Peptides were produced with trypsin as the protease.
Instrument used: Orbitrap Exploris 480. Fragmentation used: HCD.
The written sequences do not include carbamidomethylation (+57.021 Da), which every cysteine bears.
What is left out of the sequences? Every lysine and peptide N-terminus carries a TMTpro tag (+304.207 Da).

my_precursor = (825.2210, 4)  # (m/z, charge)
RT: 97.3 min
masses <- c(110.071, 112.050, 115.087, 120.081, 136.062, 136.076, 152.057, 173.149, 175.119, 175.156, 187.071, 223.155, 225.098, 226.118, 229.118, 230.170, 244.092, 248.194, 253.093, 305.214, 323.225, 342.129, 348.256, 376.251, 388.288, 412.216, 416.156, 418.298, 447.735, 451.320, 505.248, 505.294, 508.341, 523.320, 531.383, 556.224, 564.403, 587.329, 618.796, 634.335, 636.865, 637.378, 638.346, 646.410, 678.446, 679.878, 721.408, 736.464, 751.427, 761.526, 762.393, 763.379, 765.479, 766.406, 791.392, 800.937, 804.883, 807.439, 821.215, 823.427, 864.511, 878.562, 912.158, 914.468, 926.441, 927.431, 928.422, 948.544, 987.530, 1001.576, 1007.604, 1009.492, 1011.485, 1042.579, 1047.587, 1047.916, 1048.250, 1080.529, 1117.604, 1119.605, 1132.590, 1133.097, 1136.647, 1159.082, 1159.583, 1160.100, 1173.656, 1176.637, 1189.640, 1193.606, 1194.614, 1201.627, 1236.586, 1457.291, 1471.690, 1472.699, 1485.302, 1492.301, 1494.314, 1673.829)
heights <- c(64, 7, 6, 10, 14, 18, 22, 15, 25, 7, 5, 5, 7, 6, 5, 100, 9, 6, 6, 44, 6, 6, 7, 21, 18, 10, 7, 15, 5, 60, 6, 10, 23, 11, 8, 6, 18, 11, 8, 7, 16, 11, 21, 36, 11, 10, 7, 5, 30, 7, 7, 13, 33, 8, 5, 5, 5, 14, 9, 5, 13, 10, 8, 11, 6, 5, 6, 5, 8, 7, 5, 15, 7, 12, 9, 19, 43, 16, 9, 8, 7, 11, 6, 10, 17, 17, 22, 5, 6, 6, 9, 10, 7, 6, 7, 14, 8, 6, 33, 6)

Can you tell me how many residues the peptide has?
17 residues in total.

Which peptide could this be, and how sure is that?
AEEEYKLEKEEEISNLK (almost certain, 99%)

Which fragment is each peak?
451.320 y1, 305.214 whole tag, 765.479 y4, 376.251 b1, 136.076 imm(Y), 564.403 y2, 807.439 b12+++, 763.379 b4, 678.446 y3, 505.294 b2, 679.878 b6++, 878.562 y5, 912.158 b15+++, 348.256 a1, 634.335 b3, 721.408 b10+++, 926.441 b5, 1136.647 y7, 800.937 b8++, 1007.604 y6

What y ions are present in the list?
y1, y2, y3, y4, y5, y6 and y7.

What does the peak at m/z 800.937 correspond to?
m/z 800.937 is labelled b8++, which refers to the first 8 residues (AEEEYKLE), charge 2+.

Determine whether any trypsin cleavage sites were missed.
n = 2; after K6 and K9.

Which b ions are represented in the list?
b1, b2, b3, b4, b5, b6, b8, b10, b12 and b15.